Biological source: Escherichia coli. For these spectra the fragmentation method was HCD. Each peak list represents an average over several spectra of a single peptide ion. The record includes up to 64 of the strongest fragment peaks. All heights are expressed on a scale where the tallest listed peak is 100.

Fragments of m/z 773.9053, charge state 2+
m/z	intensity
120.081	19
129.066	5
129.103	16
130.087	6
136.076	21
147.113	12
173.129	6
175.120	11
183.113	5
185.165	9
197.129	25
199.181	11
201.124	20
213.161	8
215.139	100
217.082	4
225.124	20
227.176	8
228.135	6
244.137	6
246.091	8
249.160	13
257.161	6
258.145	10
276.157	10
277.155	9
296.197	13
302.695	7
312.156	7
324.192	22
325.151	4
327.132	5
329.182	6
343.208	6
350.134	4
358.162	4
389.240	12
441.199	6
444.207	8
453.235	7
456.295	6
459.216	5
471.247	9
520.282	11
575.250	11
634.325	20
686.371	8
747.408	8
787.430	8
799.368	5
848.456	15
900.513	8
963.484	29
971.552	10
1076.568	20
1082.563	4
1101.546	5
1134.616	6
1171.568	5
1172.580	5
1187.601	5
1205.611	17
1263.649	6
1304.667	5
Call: ELVEIDTINMIEK
Confidence: 0.99
Molecular formula: C67H115N15O24S; Matched intensity: 57%; Residues whose order the peaks leave open: E1-V3
Assigned peaks:
120.081	19	?
129.066	5	?
129.103	16	y1-H2O
130.087	6	y1-NH3
136.076	21	?
147.113	12	y1
173.129	6	?
175.120	11	?
183.113	5	?
185.165	9	int(LV-CO)
197.129	25	?
199.181	11	?
201.124	20	?
213.161	8	int(LV)
215.139	100	a2
217.082	4	int(DT)
225.124	20	b2-H2O
227.176	8	?
228.135	6	int(IN)
244.137	6	?
246.091	8	int(NM)
249.160	13	?
257.161	6	?
258.145	10	y2-H2O
276.157	10	y2
277.155	9	?
296.197	13	?
302.695	7	?
312.156	7	?
324.192	22	b3-H2O
325.151	4	?
327.132	5	?
329.182	6	int(TIN)
343.208	6	?
350.134	4	?
358.162	4	int(EID)
389.240	12	y3
441.199	6	?
444.207	8	int(DTIN)
453.235	7	b4-H2O
456.295	6	?
459.216	5	int(EIDT)
471.247	9	b4
520.282	11	y4
575.250	11	?
634.325	20	y5
686.371	8	?
747.408	8	y6
787.430	8	?
799.368	5	?
848.456	15	y7
900.513	8	?
963.484	29	y8
971.552	10	?
1076.568	20	y9
1082.563	4	?
1101.546	5	?
1134.616	6	?
1171.568	5	?
1172.580	5	?
1187.601	5	y10-H2O
1205.611	17	y10
1263.649	6	?
1304.667	5	?